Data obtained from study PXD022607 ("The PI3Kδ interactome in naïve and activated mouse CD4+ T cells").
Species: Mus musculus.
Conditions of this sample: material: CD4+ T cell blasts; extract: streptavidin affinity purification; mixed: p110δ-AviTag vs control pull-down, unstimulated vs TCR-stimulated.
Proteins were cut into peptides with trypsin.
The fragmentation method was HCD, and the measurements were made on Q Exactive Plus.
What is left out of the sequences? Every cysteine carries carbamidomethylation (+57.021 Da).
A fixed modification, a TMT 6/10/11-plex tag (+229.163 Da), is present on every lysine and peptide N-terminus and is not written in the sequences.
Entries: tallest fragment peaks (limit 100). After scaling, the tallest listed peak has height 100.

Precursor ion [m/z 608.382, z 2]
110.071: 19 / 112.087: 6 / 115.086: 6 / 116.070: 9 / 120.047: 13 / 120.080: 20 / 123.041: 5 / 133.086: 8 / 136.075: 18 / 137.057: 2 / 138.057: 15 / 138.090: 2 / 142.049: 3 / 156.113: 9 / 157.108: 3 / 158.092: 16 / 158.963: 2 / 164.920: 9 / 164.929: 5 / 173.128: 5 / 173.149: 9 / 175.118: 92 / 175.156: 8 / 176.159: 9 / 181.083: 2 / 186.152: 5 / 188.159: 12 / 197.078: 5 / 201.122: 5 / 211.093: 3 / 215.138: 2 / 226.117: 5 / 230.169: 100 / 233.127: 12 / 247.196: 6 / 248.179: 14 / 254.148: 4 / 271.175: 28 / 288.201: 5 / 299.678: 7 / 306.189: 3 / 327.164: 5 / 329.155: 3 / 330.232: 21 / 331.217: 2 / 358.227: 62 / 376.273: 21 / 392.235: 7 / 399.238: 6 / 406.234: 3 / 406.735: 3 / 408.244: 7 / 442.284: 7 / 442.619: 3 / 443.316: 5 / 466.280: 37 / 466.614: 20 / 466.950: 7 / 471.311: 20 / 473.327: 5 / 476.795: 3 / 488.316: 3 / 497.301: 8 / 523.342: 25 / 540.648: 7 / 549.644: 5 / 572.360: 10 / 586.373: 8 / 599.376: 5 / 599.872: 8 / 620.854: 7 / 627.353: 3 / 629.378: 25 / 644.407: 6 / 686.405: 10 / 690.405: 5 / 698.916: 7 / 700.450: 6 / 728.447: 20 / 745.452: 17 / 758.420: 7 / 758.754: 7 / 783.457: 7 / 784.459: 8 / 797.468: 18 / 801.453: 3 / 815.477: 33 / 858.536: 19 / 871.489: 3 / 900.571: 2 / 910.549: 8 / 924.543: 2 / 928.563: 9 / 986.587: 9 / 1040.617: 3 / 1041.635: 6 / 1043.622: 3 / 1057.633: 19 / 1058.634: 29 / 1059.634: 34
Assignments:
- y(1), 175.118
- y(2), 288.201
- y(4), 488.316
- y(6), 644.407
- y(7), 745.452
- y(8), 858.536
- b(1), 358.227
- b(2), 471.311
- b(3), 572.360
- b(4), 629.378
- b(5), 728.447
- b(6), 815.477
- b(7), 928.563
- b(8), 1041.635
- y(1)-H2O, 157.108
- y(1)-NH3, 158.092
- y(2)-NH3, 271.175
- b(6)-H2O, 797.468
- b(7)-H2O, 910.549
- a(1), 330.232
- a(2), 443.316
- a(5), 700.450
- a(7), 900.571
- prec-H2O++, 599.376
- prec-NH3++, 599.872
- imm. R-NH3, 112.087
- cleaved tag, 230.169
Top hit: QITGVSILR
Confidence: 0.99
PTMs: only the fixed ones
Calculated mass: 1214.7550 Da
Explained intensity: 47%
Protein: Uridine-cytidine kinase-like 1 (Uckl1, Q91YL3)
Taxon: Mus musculus